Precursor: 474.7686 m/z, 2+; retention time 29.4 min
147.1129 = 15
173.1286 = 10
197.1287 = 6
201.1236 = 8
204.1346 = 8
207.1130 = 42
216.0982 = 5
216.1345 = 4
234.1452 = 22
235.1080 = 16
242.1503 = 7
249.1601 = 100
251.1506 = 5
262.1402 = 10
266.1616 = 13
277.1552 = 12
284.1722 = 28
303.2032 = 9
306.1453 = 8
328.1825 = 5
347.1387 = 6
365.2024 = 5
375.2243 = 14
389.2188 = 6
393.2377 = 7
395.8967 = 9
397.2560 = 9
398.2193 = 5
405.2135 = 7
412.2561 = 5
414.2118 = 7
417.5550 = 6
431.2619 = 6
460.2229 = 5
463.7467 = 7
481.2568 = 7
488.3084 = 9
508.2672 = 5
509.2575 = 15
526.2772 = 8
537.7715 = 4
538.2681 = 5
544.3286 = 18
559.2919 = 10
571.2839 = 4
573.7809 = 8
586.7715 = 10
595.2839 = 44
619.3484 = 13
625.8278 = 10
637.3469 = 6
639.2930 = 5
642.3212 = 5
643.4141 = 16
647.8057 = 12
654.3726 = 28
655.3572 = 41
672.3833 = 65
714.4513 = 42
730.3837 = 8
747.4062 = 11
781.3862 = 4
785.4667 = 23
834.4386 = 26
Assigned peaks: 147.1129 y(1), 284.1722 y(2), 397.2560 y(3), 544.3286 y(4), 672.3833 y(5), 785.4667 y(6), 393.2377 y(6)(2+), 277.1552 b(2), 405.2135 b(3), 266.1616 y(2)-H2O, 655.3572 y(5)-NH3, 328.1825 y(5)-NH3(2+), 249.1601 a(2), 389.2188 IQF internal, 398.2193 FLH internal, 526.2772 QFLH internal
Possible identities: {"YIQFLHK": "very high"}
Modified residues: none
Calculated mass: 947.5229 Da
Error: -0.3 ppm
Matched intensity: 40%
Observed mass: 947.523 Da
Peptide ends: one end was not made by the enzyme
Stretches of unproven order: none

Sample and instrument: Species listed for the study: Homo sapiens and Mus musculus. Sample details: genotype: JMJD5 catalytically dead mutant. Digestion of the proteins employed trypsin. MS2 spectra: HCD, acquired on Orbitrap Fusion Lumos.